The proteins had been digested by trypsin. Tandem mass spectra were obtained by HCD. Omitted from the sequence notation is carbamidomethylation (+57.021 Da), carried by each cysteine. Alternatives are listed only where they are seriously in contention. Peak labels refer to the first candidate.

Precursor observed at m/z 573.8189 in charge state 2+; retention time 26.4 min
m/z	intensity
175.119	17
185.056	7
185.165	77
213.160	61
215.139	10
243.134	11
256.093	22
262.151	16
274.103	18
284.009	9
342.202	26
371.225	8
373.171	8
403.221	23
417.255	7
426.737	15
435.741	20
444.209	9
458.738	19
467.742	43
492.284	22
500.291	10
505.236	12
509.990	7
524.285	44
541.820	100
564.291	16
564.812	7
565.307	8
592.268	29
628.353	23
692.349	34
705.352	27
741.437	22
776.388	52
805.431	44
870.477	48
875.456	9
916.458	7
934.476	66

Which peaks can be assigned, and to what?
175.119 [y1 +R]; 417.255 [y3 +NK]; 564.291 [y4 +M[+15.9949]]; 692.349 [y5 +Q]; 805.431 [y6 +L]; 403.221 [y6^2+]; 934.476 [y7 +E]; 467.742 [y7^2+]; 524.285 [y8^2+ +L]; 213.160 [b2 +VL]; 342.202 [b3 +E]; 500.291 [y4-CH4SO]; 628.353 [y5-CH4SO]; 741.437 [y6-CH4SO]; 870.477 [y7-CH4SO]; 916.458 [y7-H2O]; 435.741 [y7-CH4SO^2+]; 458.738 [y7-H2O^2+]; 492.284 [y8-CH4SO^2+]; 185.165 [a2]; 541.820 [parent-CH4SO^2+]; 564.812 [parent-H2O^2+]; 565.307 [parent-NH3^2+]; 215.139 [internal LE-CO]; 243.134 [internal LE]

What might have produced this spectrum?
1) VLELQM[+15.9949]NKR, 99%

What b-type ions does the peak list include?
b2 and b3.